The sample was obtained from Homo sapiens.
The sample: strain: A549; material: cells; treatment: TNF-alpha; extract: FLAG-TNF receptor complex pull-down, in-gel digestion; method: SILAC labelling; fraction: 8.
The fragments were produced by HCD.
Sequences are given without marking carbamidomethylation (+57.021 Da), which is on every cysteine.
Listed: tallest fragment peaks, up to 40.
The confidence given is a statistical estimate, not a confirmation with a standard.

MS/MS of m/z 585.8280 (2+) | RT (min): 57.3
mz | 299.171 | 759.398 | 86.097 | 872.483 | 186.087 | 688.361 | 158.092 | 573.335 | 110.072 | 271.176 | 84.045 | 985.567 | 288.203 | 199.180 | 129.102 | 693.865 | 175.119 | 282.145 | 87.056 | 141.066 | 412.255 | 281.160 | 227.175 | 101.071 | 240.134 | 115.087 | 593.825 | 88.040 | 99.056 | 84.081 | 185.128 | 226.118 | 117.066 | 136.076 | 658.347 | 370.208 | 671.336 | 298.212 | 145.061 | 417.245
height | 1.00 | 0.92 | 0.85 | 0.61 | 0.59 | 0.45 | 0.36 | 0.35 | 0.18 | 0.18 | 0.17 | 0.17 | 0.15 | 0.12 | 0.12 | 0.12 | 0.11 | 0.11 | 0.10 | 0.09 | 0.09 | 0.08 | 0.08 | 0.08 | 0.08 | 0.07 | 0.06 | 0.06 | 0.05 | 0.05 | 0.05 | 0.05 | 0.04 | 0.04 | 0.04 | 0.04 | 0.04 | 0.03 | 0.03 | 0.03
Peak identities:
y1 +R	175.119
y2 +L	288.203
y3 +E	417.245
y5 +GV	573.335
y6 +N[+0.9840]	688.361
y7 +A	759.398
y8 +L	872.483
y9 +L	985.567
b2 +NA	186.087
b3 +L	299.171
b4 +L	412.255
y6-NH3	671.336
b3-H2O	281.160
b3-NH3	282.145
a1	87.056
a2	158.092
a3	271.176
AL internal	185.128
LL-CO internal	199.180
LL internal	227.175
ALL internal	298.212
immonium E-H2O	84.045
immonium L/I	86.097
Candidate peptides:
1. NALLAN[+0.9840]GVELR (confidence 99%)
Mods: deamidation on N6
Formula: C50H87N15O17
Monoisotopic mass: 1169.6404 Da
Explained intensity: 85%
Source protein: Tumor necrosis factor (TNF, P01375)
Protein positions: 110-120
Protein's organism: Homo sapiens
Precursor neutral mass: 1169.641 Da
Residues the ladder does not order: N1-A2, G7-V8